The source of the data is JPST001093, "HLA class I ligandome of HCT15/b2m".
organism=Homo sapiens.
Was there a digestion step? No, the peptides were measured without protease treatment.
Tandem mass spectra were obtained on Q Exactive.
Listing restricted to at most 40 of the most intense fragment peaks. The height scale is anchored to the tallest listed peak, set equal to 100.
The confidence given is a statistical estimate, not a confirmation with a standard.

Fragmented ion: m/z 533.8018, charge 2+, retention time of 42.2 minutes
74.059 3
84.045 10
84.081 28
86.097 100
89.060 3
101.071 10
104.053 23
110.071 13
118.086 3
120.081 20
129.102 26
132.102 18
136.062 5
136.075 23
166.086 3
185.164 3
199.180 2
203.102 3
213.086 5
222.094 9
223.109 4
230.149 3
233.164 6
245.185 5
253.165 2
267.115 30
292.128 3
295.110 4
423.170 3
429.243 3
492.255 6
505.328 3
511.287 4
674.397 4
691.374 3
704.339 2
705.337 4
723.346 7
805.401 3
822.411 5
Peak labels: imm. L/I 86.097; a2 267.115; imm. K-NH3 84.081; imm. Y 136.075; imm. M 104.053; y1 132.102; imm. Q 101.071; imm. Q-NH3 84.045; b6 723.346; y2 245.185; b7 822.411; b6-H2O 705.337; b2 295.110; int YQ 292.128; b3 423.170; int TK 230.149; imm. T 74.059; int QTKA 429.243
First choice: MYQTKAVII
Estimated confidence: 99%
PTMs: none; Chemical formula: C49H83N11O13S; Backbone bonds with an ion: 5 of 8; Neutral mass: 1065.589 Da